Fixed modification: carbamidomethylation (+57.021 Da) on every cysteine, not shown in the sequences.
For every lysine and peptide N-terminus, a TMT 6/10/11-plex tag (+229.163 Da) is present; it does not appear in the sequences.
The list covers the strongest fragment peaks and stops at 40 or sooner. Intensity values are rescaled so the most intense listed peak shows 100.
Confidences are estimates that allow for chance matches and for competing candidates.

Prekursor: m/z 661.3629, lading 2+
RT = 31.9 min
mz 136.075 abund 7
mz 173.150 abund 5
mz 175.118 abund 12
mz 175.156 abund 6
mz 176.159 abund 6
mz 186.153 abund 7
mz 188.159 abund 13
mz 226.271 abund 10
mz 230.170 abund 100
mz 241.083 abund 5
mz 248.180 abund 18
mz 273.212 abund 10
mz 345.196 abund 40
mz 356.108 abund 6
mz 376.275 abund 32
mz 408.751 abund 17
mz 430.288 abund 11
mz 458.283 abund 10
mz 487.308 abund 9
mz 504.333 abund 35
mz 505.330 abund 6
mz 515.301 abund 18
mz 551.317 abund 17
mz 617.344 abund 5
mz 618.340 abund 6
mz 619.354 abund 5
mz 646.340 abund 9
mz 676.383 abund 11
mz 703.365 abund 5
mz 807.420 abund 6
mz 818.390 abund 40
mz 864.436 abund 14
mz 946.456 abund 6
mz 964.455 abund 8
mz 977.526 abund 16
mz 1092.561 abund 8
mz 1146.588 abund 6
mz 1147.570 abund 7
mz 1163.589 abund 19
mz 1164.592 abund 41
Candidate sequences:
* DLGMGDQK [firm, 99%]
Modifications: only the fixed ones
Matched intensity: 60%
Bonds covered: 7 of 7
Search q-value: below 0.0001
Protein: Sodium/hydrogen exchanger 7 (SLC9A7, Q96T83)
Location: 702-709
Precursor neutral mass: 1320.711 Da
Labelled peaks: 376.28 y(1), 504.33 y(2), 619.35 y(3), 676.38 y(4), 807.42 y(5), 864.44 y(6), 977.53 y(7), 345.20 b(1), 458.28 b(2), 515.30 b(3), 646.34 b(4), 703.37 b(5), 818.39 b(6), 946.46 b(7), 430.29 a(2), 487.31 a(3), 230.17 whole tag

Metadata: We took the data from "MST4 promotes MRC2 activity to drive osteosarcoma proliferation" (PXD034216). Source species: Homo sapiens. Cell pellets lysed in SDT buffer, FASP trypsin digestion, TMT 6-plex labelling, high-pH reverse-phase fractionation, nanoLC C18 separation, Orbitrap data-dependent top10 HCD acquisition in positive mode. Experimental condition: strain: SaOS-2; material: osteosarcoma cells; tmt mix: MST4 overexpression and empty vector control, three replicates each. Peptides were produced with trypsin as the protease. These are HCD spectra acquired on Orbitrap Fusion.